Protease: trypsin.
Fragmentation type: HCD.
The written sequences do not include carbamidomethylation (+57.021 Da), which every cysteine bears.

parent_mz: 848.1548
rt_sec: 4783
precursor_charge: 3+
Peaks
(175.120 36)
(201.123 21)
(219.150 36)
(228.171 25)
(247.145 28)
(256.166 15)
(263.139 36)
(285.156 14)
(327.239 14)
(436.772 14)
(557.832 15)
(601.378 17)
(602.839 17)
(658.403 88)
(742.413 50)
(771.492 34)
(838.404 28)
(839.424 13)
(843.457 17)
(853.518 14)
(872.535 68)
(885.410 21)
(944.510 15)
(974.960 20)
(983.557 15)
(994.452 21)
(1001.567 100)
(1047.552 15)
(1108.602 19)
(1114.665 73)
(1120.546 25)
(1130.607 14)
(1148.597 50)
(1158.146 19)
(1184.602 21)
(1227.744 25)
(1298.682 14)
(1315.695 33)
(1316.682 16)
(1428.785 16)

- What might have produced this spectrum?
    VKVGLNELYNGQILETIGGKQLR: 99%

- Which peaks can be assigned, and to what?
  175.120: y1
601.378: y5
658.403: y6
771.492: y7
872.535: y8
436.772: y8++
1001.567: y9
1114.665: y10
557.832: y10++
1227.744: y11
1108.602: y20++
1158.146: y21++
228.171: b2
327.239: b3
853.518: b8
1130.607: b10
1315.695: b12
1428.785: b13
983.557: y9-H2O
1298.682: b12-NH3
285.156: int(GLN)

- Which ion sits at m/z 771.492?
  The peak at m/z 771.492 is assigned to y7, which represents the last 7 residues (IGGKQLR), charge 1+.

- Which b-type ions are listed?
  b2, b3, b8, b10, b12 and b13.